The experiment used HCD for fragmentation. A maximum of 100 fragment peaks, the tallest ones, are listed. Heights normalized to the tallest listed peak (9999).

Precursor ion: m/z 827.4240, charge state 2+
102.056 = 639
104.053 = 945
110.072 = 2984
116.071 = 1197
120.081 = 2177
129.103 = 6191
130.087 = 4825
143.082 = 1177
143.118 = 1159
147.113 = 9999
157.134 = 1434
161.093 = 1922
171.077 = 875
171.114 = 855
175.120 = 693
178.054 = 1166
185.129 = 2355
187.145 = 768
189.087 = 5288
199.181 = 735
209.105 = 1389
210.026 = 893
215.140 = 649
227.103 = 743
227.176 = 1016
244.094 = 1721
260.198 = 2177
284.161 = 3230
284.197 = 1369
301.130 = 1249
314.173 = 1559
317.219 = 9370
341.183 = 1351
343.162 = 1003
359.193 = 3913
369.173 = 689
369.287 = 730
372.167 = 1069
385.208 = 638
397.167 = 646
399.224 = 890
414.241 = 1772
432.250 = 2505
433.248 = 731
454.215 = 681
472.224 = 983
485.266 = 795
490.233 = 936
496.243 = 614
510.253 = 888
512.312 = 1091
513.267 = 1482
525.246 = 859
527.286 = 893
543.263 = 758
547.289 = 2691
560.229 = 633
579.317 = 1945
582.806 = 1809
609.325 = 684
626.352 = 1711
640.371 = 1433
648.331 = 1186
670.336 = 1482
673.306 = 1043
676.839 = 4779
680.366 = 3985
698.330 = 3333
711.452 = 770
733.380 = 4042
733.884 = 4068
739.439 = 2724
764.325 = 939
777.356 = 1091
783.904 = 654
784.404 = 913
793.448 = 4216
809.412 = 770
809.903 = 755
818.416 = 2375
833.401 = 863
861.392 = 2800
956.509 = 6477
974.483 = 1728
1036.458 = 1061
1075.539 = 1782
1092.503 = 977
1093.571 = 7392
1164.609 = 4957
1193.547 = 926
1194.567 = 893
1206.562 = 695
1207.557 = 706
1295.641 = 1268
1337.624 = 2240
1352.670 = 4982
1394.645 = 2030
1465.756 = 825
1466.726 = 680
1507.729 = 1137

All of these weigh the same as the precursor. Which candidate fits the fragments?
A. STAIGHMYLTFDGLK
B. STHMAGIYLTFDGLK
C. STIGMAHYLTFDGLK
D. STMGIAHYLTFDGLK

Pick C, STIGMAHYLTFDGLK.

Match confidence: 0.99
Annotated peaks: 147.113 -> y1, 317.219 -> y3, 1093.571 -> y9, 956.509 -> y8, 129.103 -> y1-18, 189.087 -> b2, 1352.670 -> y12, 1164.609 -> y10, 130.087 -> y1-17, 676.839 -> y12^2+, 793.448 -> y7, 733.884 -> y13^2+ 13C, 733.380 -> y13^2+, 680.366 -> y6, 359.193 -> b4, 698.330 -> b7, 284.161 -> b3-18, 110.072 -> immonium H, 861.392 -> b8, 547.289 -> y9^2+, 432.250 -> y4, 818.416 -> parent-18^2+, 1337.624 -> b12, 120.081 -> immonium F, 260.198 -> y2, 1394.645 -> b13, 579.317 -> y5, 161.093 -> a2, 582.806 -> y10^2+, 974.483 -> b9, 670.336 -> a7, 209.105 -> int. AH, 341.183 -> b4-18, 1295.641 -> y11, 301.130 -> int. HY, 648.331 -> y11^2+, 143.118 -> int. IG-28, 1507.729 -> b14, 372.167 -> int. AHY, 472.224 -> b5-18, 104.053 -> immonium M, 490.233 -> b5, 784.404 -> y14^2+ 13C, 171.077 -> b2-18, 833.401 -> a8, 171.114 -> int. IG, 1465.756 -> y13, 187.145 -> int. TI-28, 543.263 -> b6-18, 783.904 -> y14^2+, 215.140 -> int. TI, 397.167 -> int. GMAH